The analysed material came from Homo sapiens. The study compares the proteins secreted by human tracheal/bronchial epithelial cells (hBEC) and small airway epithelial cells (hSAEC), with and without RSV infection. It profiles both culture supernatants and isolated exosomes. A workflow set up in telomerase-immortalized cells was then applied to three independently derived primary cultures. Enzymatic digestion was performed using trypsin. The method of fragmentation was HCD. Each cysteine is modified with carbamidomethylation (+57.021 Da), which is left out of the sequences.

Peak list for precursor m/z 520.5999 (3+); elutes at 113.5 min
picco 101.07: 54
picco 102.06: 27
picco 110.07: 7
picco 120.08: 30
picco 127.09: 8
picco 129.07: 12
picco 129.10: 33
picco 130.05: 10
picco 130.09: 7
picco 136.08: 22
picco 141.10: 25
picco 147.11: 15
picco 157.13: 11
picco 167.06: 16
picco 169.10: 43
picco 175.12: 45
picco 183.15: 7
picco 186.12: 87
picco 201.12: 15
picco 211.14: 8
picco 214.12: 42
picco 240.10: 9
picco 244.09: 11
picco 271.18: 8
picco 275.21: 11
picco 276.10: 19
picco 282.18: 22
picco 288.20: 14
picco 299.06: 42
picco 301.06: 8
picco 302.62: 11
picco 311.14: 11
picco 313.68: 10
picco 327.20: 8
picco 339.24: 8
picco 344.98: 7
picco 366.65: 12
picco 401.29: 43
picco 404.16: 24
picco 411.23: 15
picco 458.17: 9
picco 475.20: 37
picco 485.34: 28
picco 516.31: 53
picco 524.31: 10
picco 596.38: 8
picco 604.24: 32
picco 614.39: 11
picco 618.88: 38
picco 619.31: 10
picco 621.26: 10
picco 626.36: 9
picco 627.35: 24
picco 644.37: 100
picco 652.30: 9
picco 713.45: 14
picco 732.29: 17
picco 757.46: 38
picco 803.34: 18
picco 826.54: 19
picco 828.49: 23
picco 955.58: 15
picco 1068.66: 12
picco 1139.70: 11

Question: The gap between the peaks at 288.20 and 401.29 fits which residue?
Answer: A difference of 113.09 is observed; it matches leucine or isoleucine (L/I), residue mass 113.08.

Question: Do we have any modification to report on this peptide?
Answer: Yes (oxidation on M1).

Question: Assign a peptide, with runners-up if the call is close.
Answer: M[+15.9949]QQAEQALQDILR (confidence 99%)

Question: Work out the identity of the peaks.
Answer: y1 at 175.12 | y2 at 288.20 | y3 at 401.29 | y4 at 516.31 | y5 at 644.37 | y6 at 757.46 | y7 at 828.49 | b2 at 276.10 | b3 at 404.16 | b4 at 475.20 | b5 at 604.24 | b6 at 732.29 | b7 at 803.34 | y2-NH3 at 271.18 | y5-H2O at 626.36 | y5-NH3 at 627.35 | y5-H2O^2+ at 313.68 | b4-NH3 at 458.17 | imm(Q) at 101.07 | imm(E) at 102.06

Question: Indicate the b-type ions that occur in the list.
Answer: b2, b3, b4, b5, b6 and b7.

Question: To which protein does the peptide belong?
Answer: Laminin subunit gamma-2 (LAMC2, Q13753), residues 653 to 665.